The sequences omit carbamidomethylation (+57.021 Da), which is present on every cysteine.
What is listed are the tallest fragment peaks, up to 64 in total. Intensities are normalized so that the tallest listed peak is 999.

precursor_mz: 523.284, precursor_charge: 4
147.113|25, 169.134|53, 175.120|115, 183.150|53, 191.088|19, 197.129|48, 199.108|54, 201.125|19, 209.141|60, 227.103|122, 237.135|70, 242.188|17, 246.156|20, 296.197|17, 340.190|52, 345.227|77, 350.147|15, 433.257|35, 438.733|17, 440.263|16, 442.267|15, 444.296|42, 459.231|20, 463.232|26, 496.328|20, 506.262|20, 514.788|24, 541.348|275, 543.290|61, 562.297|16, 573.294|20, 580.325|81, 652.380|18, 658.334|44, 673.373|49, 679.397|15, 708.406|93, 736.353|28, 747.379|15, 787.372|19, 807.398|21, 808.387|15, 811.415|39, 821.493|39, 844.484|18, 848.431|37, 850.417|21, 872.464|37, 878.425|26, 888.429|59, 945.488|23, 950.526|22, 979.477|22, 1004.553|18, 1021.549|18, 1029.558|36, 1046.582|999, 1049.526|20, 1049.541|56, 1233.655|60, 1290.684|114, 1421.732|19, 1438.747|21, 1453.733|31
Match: LKAEAEGGGVHLAGMQPVVAR
Estimated probability: 99%
PTMs: none
Molecular formula: C90H152N28O27S
Monoisotopic mass: 2089.1102 Da
Matched intensity: 24%
Protein match: Anti-sigma factor antagonist (rsbV7, A0ABY3ZAB4)
Protein's organism: Streptomyces rimosus
Labelled peaks:
541.348 y5
175.120 y1
1290.684 b14
345.227 y3
1233.655 b13
1049.541 b11
444.296 y4
246.156 y2
1421.732 b15
652.380 y6-NH3
1021.549 a11
296.197 b3-NH3
242.188 b2
442.267 b4

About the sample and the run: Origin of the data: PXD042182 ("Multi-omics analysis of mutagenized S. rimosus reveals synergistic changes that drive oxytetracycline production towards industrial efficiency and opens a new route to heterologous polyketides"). The biological source of the sample is Streptomyces rimosus subsp. rimosus. Digestion was done with trypsin. Measurements were performed with Q Exactive HF as the instrument. The software merged each recognised isotope cluster into one peak at charge 1.